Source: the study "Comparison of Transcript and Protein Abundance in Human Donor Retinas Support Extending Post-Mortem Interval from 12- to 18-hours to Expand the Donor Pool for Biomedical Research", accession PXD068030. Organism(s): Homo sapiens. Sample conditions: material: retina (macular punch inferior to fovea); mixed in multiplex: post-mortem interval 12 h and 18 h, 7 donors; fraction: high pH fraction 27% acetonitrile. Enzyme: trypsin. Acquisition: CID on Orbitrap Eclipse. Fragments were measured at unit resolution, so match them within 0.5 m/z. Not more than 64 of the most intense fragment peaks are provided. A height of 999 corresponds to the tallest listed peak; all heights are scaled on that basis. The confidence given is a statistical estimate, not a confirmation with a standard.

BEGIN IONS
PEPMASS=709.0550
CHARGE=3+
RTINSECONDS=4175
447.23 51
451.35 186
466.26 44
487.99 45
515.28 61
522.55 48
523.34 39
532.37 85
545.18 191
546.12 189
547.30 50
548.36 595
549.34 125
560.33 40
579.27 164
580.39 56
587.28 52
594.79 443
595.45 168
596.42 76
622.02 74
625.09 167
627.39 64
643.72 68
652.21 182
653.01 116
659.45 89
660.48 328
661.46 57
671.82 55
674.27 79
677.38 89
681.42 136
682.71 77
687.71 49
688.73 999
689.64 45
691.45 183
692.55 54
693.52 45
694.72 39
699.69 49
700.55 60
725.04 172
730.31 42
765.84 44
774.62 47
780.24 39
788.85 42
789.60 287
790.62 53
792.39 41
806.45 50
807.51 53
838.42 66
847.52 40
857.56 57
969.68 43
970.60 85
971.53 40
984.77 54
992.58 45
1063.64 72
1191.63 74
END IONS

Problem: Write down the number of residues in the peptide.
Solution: Number of residues: 14.

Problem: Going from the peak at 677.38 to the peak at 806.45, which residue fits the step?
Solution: Between the peaks lies a gap of 129.07, matching glutamate (E), for which the residue mass is 129.04.

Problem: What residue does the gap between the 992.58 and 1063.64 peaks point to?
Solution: Delta = 71.06; match: alanine (A) (residue mass 71.04).

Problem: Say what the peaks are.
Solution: y1 (451.35), y2 (548.36), y3 (677.38), y4 (806.45), b4 (792.39), b6 (992.58), b7 (1063.64), b8 (1191.63), b9²⁺ (625.09), b10²⁺ (660.48), b11²⁺ (725.04), b12²⁺ (789.60), y3-H2O (659.45), b2-NH3 (515.28), b2 or b7²⁺ (532.37), y2 M+1 (549.34)

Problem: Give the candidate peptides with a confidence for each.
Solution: [+304.2071]-NLMESLAQGAEEPK[+304.2071] (prob. 99%)